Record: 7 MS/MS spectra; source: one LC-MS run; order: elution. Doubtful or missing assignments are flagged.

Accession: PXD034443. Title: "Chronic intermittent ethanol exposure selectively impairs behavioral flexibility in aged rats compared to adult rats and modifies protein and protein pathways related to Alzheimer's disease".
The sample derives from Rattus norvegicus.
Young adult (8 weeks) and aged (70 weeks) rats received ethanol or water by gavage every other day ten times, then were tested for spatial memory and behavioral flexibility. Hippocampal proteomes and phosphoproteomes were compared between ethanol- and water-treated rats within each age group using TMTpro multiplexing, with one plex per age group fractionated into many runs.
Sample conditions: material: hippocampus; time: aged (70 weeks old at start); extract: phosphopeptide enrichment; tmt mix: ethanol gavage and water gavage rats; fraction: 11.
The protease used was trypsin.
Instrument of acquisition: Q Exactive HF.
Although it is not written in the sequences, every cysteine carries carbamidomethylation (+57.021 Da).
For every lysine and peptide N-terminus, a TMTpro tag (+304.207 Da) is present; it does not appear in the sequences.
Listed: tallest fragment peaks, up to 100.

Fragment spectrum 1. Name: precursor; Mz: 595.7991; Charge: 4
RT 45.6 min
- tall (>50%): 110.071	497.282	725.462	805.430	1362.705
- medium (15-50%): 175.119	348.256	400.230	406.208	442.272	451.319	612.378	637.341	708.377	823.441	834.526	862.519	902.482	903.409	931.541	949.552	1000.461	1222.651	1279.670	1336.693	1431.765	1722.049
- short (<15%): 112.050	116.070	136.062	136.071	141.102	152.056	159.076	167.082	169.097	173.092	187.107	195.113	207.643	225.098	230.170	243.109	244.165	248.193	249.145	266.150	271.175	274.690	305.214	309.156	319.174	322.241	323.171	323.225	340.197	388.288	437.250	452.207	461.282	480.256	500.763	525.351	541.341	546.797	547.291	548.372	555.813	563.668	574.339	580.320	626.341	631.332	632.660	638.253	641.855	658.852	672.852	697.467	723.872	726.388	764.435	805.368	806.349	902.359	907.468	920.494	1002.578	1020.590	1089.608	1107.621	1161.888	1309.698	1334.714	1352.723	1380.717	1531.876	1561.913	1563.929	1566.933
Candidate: HVALHSASN(+0.98)GTPPAGT(+79.97)PPGAR
Confidence: 90%
Matched intensity: 68%
Protein match: Zinc finger and BTB domain containing 20 (Zbtb20, D4A1U1)
Position in protein: 699-719
Marked peaks:
* 110.071 = H immonium
* 141.102 = internal-PA-CO
* 159.076 = internal-SA
* 169.097 = internal-PA
* 175.119 = y1
* 195.113 = internal-PP
* 225.098 = internal-HS
* 249.145 = y5 2+
* 266.150 = internal-PPA
* 271.175 = b2 2+
* 305.214 = tag ion
* 319.174 = y7-H3PO4 2+
* 323.171 = internal-PPAG
* 400.230 = y4
* 442.272 = b1
* 452.207 = y9 2+
* 480.256 = y5-NH3
* 497.282 = y5
* 541.341 = b2
* 580.320 = y6-H3PO4
* 612.378 = b3
* 631.332 = b10-H2O 2+
* 637.341 = y7-H3PO4
* 697.467 = a4
* 708.377 = y8-H3PO4
* 725.462 = b4
* 805.430 = y9-H3PO4
* 806.349 = y8
* 823.441 = b14 2+
* 834.526 = a5
* 862.519 = b5
* 902.482 = y10-H3PO4
* 903.409 = y9
* 931.541 = b6-H2O
* 949.552 = b6
* 1000.461 = y10
* 1002.578 = b7-H2O
* 1020.590 = b7
* 1089.608 = b8-H2O
* 1107.621 = b8
* 1222.651 = b9
* 1279.670 = b10
* 1352.723 = a11
* 1362.705 = b11-H2O
* 1380.717 = b11

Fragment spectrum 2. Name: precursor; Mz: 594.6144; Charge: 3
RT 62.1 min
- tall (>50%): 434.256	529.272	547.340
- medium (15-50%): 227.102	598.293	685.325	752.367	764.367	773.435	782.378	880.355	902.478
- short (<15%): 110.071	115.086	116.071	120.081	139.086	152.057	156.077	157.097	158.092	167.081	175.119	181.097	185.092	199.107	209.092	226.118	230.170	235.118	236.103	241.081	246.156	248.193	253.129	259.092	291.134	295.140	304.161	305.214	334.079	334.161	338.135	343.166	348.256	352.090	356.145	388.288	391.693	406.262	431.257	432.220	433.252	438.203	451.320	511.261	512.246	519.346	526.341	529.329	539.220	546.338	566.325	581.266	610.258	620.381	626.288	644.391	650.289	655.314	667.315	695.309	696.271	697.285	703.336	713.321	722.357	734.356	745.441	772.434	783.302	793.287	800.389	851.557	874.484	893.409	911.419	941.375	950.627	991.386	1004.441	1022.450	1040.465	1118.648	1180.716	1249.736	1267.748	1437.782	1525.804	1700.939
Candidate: ELPEEPSS(+79.97)PQER
Confidence: 99%
Matched intensity: 72%
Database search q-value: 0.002
Protein match: Microtubule-associated protein 2 (Map2, P15146)
Position in protein: 650-661
Marked peaks:
* 157.097 = internal-PS-CO
* 158.092 = y1-NH3
* 167.081 = internal-PS-H2O
* 175.119 = y1
* 185.092 = internal-PS
* 199.107 = internal-PE-CO
* 209.092 = internal-PE-H2O
* 226.118 = internal-PQ
* 227.102 = internal-PE
* 241.081 = internal-EE-H2O
* 259.092 = internal-EE
* 304.161 = y2
* 305.214 = tag ion
* 334.079 = internal-PSS(+79.97)-H2O
* 338.135 = internal-PEE-H2O
* 343.166 = y6-H3PO4 2+
* 352.090 = internal-PSS(+79.97)
* 356.145 = internal-PEE
* 391.693 = y7-H3PO4 2+
* 406.262 = a1
* 432.220 = y3
* 434.256 = b1
* 511.261 = y4-H2O
* 512.246 = y4-NH3
* 519.346 = a2
* 529.272 = y4
* 529.329 = b2-H2O
* 547.340 = b2
* 598.293 = y5-H3PO4
* 644.391 = b3
* 685.325 = y6-H3PO4
* 696.271 = y5
* 745.441 = a4
* 773.435 = b4
* 782.378 = y7-H3PO4
* 783.302 = y6
* 874.484 = a5
* 880.355 = y7
* 902.478 = b5
* 911.419 = y8-H3PO4
* 991.386 = y8-H2O
* 1040.465 = y9-H3PO4

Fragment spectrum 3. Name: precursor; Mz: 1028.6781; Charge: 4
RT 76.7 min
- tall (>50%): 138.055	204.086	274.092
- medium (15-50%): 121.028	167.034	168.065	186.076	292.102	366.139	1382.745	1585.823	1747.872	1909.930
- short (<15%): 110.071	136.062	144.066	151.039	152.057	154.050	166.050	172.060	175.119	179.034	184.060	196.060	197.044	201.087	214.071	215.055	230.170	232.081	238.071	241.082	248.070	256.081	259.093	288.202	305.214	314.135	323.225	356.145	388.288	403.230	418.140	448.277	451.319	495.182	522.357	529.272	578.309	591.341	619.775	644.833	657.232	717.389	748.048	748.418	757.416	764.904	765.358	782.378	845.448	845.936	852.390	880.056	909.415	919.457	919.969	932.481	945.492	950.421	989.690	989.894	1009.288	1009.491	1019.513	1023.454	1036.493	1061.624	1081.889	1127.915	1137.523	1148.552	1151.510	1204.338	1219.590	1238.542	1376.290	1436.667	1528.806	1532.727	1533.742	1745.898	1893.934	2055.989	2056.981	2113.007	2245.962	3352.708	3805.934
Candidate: SEEDSGNQSCEQIPDGGAGGGGS(+79.97)DSEAESSQSNLDLR with an M+1 precursor
Confidence: 45%
Runners-up: SEEDSGNQSCEQIPDGGAGGGGSDS(+79.97)EAESSQSNLDLR with an M+1 precursor, probability 40%
The fragments leave the site open.
Protein match: HECT-type E3 ubiquitin transferase (Hecw1, A6K9C4)
Position in protein: 894-930
Marked peaks for the leading candidate:
* 175.119 = y1
* 288.202 = y2
* 305.214 = tag ion
* 403.230 = y3
* 717.389 = y6
* 765.358 = b4
* 845.448 = y7
* 852.390 = b5
* 909.415 = b6
* 932.481 = y8
* 1019.513 = y9
* 1023.454 = b7
* 1148.552 = y10
* 1151.510 = b8
* 1219.590 = y11
* 1238.542 = b9

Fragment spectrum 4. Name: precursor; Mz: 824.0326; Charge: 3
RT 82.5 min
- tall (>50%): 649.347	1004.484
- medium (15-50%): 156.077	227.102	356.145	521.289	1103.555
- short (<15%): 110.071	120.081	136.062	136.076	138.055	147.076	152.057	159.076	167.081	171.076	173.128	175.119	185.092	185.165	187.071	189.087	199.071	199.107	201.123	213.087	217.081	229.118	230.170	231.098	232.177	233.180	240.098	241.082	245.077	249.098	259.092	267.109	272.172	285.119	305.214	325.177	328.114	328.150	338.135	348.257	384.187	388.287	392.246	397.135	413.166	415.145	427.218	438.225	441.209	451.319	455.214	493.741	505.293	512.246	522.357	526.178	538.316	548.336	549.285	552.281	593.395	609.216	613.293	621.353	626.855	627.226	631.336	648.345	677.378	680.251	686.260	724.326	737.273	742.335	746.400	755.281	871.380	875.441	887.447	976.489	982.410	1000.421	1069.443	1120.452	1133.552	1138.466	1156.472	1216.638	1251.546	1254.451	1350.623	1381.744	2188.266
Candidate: SEQPEEVLSS(+79.97)EEETAGVEH
Confidence: 85%
Runners-up: SEQPEEVLS(+79.97)SEEETAGVEH, probability 15%
The fragments leave the site open.
Matched intensity: 69%
Protein match: Receptor-type tyrosine-protein phosphatase N2 (Ptprn2, Q63475)
Position in protein: 416-434
Marked peaks for the leading candidate:
* 110.071 = H immonium
* 156.077 = y1
* 173.128 = internal-LS-CO
* 199.107 = internal-PE-CO
* 201.123 = internal-LS
* 213.087 = internal-ET-H2O
* 227.102 = internal-PE
* 229.118 = internal-EV
* 231.098 = internal-ET
* 241.082 = internal-EE-H2O
* 259.092 = internal-EE
* 267.109 = y2-H2O
* 285.119 = y2
* 305.214 = tag ion
* 338.135 = internal-PEE-H2O
* 356.145 = internal-PEE
* 384.187 = y3
* 392.246 = b1
* 441.209 = y4
* 455.214 = internal-PEEV
* 512.246 = y5
* 521.289 = b2
* 613.293 = y6
* 621.353 = a3
* 631.336 = b3-H2O
* 649.347 = b3
* 724.326 = y7-H2O
* 742.335 = y7
* 746.400 = b4
* 871.380 = y8
* 875.441 = b5
* 976.489 = a6
* 982.410 = y9-H2O
* 1000.421 = y9
* 1004.484 = b6
* 1069.443 = y10-H3PO4
* 1103.555 = b7
* 1156.472 = y11-H3PO4
* 1216.638 = b8
* 1254.451 = y11

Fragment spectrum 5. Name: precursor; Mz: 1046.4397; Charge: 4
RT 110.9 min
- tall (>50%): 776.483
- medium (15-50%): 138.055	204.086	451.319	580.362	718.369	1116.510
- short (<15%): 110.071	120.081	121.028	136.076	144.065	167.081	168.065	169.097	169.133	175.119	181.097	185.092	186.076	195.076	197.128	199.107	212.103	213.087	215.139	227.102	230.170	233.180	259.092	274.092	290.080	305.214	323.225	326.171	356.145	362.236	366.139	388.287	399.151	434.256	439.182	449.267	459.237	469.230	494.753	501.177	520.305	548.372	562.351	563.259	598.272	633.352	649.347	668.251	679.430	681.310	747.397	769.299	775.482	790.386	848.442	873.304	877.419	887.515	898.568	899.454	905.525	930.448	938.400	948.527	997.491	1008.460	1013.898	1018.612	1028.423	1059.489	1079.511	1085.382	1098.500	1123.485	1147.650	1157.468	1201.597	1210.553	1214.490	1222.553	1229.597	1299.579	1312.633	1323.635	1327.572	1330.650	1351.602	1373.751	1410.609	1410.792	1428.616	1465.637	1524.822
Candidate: GSAES(+79.97)PDEGITTT(+79.97)EGEGECEQT(+79.97)PEELEPVEK
Confidence: 45%
Runners-up: GSAES(+79.97)PDEGITT(+79.97)TEGEGECEQT(+79.97)PEELEPVEK, probability 30%; GSAES(+79.97)PDEGITT(+79.97)T(+79.97)EGEGECEQTPEELEPVEK, probability 10%; GSAES(+79.97)PDEGIT(+79.97)TTEGEGECEQT(+79.97)PEELEPVEK, probability 5%
The fragments leave the site open.
Protein match: Microtubule-associated protein 1B (Map1b, P15205)
Position in protein: 880-910
Marked peaks for the leading candidate:
* 169.133 = internal-PV-CO
* 185.092 = internal-PD-CO
* 197.128 = internal-PV
* 199.107 = internal-PE-CO
* 213.087 = internal-PD
* 215.139 = internal-IT
* 227.102 = internal-PE
* 259.092 = internal-EE
* 290.080 = internal-EC
* 305.214 = tag ion
* 326.171 = internal-EPV
* 356.145 = internal-PEE
* 362.236 = b1
* 399.151 = internal-PDEG
* 449.267 = b2
* 451.319 = y1
* 469.230 = internal-PEEL
* 520.305 = b3
* 562.351 = y2-H2O
* 580.362 = y2
* 598.272 = internal-PEELE
* 649.347 = b4
* 679.430 = y3
* 718.369 = b5-H3PO4
* 776.483 = y4
* 887.515 = y5-H2O
* 905.525 = y5
* 930.448 = b7-H3PO4
* 1018.612 = y6
* 1028.423 = b7
* 1059.489 = b8-H3PO4
* 1116.510 = b9-H3PO4
* 1147.650 = y7
* 1157.468 = b8
* 1214.490 = b9
* 1229.597 = b10-H3PO4
* 1299.579 = a10
* 1327.572 = b10
* 1330.650 = b11-H3PO4
* 1373.751 = y9
* 1410.609 = b11-H2O
* 1428.616 = b11

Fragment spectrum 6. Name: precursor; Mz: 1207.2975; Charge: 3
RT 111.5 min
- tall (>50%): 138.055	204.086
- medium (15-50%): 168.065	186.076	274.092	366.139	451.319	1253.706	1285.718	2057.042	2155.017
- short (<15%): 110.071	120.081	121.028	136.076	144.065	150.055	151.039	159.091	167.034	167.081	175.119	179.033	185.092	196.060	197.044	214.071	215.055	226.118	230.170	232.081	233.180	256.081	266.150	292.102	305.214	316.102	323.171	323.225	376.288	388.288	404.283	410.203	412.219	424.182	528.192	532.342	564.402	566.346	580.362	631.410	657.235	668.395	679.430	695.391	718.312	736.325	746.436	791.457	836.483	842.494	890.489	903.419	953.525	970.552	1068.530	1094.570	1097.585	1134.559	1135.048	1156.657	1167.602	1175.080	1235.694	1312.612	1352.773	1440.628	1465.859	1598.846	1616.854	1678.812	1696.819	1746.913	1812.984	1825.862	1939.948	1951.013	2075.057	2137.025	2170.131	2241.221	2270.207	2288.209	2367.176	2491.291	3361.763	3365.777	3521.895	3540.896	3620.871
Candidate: VQVDGSIGRS(+79.97)PTDEITN(+0.98)LVPSVQYLDK
Confidence: 90%
Matched intensity: 34%
Protein match: Adenylate cyclase type 9 (Adcy9, M0R5U4)
Position in protein: 1284-1310
Marked peaks:
* 136.076 = Y immonium
* 305.214 = tag ion
* 376.288 = a1
* 404.283 = b1
* 412.219 = internal-PSVQ
* 451.319 = y1
* 532.342 = b2
* 566.346 = y2
* 631.410 = b3
* 679.430 = y3
* 746.436 = b4
* 842.494 = y4
* 890.489 = b6
* 953.525 = y5-NH3
* 970.552 = y5
* 1134.559 = b18 2+
* 1156.657 = y7
* 1175.080 = b19-H2O 2+
* 1235.694 = y8-H2O
* 1253.706 = y8
* 1285.718 = b10-H3PO4
* 1352.773 = y9
* 1465.859 = y10
* 1598.846 = b13-H3PO4
* 1678.812 = b13-H2O
* 1696.819 = b13
* 1825.862 = b14
* 2057.042 = b17-H3PO4
* 2137.025 = b17-H2O
* 2155.017 = b17
* 2170.131 = b18-H3PO4
* 2367.176 = b19

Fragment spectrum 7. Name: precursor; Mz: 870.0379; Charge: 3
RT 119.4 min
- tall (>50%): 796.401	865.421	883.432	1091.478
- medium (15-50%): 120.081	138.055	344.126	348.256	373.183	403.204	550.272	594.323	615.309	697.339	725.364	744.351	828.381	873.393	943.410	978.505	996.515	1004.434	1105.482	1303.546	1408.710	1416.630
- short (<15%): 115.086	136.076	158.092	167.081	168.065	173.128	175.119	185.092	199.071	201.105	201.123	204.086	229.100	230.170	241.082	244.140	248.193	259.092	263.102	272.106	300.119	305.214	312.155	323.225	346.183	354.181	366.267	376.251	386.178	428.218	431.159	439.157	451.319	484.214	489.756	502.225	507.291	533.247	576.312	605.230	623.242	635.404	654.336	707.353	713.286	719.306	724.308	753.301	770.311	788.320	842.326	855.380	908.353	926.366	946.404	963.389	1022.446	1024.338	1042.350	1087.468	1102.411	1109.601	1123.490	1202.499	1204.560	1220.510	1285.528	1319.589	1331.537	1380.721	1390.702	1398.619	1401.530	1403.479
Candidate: AMSMASILT(+79.97)N(+0.98)TMEELEES(+79.97)R
Confidence: 90%
Matched intensity: 49%
Marked peaks:
* 158.092 = y1-NH3
* 173.128 = internal-SI-CO
* 175.119 = y1
* 201.123 = internal-SI
* 241.082 = internal-EE-H2O
* 244.140 = y2-H3PO4
* 259.092 = internal-EE
* 305.214 = tag ion
* 348.256 = a1
* 373.183 = y3-H3PO4
* 376.251 = b1
* 502.225 = y4-H3PO4
* 507.291 = b2
* 576.312 = b3-H2O
* 594.323 = b3
* 615.309 = y5-H3PO4
* 707.353 = b4-H2O
* 713.286 = y5
* 725.364 = b4
* 744.351 = y6-H3PO4
* 796.401 = b5
* 842.326 = y6
* 865.421 = b6-H2O
* 873.393 = y7-H3PO4
* 883.432 = b6
* 978.505 = b7-H2O
* 996.515 = b7
* 1004.434 = y8-H3PO4
* 1102.411 = y8
* 1105.482 = y9-H3PO4
* 1109.601 = b8
* 1220.510 = y10-H3PO4
* 1401.530 = y11-H3PO4
* 1408.710 = b11-H3PO4